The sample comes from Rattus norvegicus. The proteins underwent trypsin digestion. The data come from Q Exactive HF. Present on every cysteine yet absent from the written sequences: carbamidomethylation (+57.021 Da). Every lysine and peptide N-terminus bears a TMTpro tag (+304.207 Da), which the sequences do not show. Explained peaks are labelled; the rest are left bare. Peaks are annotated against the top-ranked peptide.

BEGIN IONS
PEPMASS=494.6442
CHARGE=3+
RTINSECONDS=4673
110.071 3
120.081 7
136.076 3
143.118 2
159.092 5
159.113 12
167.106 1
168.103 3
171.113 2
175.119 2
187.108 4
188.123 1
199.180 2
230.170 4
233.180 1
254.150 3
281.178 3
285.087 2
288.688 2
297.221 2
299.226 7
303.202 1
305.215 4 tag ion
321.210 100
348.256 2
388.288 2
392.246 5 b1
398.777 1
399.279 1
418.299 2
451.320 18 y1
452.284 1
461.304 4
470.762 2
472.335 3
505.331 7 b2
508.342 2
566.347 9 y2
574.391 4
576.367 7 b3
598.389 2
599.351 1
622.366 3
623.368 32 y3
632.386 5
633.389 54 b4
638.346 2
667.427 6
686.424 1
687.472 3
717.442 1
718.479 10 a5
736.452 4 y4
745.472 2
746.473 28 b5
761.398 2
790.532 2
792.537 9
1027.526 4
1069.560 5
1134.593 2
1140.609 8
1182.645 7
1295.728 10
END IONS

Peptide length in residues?
The peptide is 9 residues long.

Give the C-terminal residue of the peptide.
Lysine, i.e. K.

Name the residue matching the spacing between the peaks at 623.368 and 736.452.
The gap is 113.084, which matches leucine or isoleucine (L/I), residue mass 113.084.

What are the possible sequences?
SLAGLLGDK
Match confidence: 99%
Alternative assignments: n/a

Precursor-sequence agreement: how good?
Theoretical m/z 494.6443; mass error -0.2 ppm.

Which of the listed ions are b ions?
b1, b2, b3, b4 and b5.